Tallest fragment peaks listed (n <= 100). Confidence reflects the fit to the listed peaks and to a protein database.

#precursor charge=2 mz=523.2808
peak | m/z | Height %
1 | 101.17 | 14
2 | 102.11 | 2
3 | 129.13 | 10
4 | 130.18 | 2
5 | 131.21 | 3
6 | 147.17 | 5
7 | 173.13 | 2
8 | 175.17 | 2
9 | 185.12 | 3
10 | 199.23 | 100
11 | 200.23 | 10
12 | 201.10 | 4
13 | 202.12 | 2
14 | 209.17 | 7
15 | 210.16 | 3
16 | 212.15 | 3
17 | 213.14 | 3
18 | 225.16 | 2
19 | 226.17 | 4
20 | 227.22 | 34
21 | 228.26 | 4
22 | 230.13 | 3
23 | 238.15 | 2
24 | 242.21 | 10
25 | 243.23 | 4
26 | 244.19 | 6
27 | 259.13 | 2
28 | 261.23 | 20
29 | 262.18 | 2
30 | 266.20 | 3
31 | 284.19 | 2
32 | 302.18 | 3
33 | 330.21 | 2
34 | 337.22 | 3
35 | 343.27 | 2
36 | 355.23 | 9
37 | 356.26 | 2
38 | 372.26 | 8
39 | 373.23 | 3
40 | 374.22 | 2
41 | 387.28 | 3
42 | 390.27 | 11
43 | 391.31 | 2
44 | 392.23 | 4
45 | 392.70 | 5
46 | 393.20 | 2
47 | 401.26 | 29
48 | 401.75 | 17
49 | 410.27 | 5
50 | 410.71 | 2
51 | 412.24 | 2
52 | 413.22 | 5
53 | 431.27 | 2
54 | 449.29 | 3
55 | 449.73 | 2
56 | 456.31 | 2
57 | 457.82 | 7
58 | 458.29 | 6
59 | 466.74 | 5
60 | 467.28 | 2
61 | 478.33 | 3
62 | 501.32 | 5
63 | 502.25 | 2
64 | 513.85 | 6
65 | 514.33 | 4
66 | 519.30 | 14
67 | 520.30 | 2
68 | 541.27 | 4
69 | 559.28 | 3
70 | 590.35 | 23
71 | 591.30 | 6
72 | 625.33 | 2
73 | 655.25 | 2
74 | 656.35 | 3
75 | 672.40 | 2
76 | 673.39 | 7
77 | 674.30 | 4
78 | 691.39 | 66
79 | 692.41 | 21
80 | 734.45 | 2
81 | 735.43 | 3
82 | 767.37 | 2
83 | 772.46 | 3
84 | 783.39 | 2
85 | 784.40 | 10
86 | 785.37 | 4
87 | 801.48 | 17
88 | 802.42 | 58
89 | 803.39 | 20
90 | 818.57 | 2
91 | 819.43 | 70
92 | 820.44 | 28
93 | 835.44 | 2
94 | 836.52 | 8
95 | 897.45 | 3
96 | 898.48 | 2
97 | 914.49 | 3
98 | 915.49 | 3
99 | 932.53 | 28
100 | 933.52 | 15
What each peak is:
ion	m/z
y1+ +K	147.17
y2+ +N	261.23
y3+ +E	390.27
y4+ +E	519.30
y5+ +A	590.35
y6+ +T	691.39
y7+ +Q	819.43
y8+ +L	932.53
b2+ +IL	227.22
b3+ +Q	355.23
b4+ +T	456.31
b6+ +AE	656.35
y1-H2O+	129.13
y2-NH3+	244.19
y3-H2O+	372.26
y4-H2O+	501.32
y6-H2O+	673.39
y7-H2O+	801.48
y7-NH3+	802.42
y7-H2O++	401.26
y8-H2O+	914.49
b2-H2O+	209.17
a2+	199.23
b3+ isotope	356.26
y3+ isotope	391.31
y4+ isotope	520.30
y5+ isotope	591.30
y6+ isotope	692.41
y7-NH3+ isotope	803.39
y7+ isotope	820.44
y8+ isotope	933.52
Rank 1: ILQTAEENK
Match confidence: secure, 99%
Chemical formula: C44H76N12O17
Theoretical neutral mass: 1044.5451 Da
Mass error: +1.8 ppm
Cleavages seen: 8 of 8
From protein: Transcription initiation factor IIB (tfb, A9A391)
Protein positions: 239-247
Taxon: Nitrosopumilus maritimus
Order taken from the database: none

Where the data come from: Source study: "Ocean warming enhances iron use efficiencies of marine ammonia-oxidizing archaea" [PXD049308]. The sample under study is from Nitrosopumilus maritimus SCM1. Sample conditions: strain: SCM1; material: whole cells; medium: trace metal clean medium with 1 mM ammonia. Digestion of the proteins employed trypsin. MS used: Orbitrap Fusion. Fragment m/z values are accurate only to about 0.5.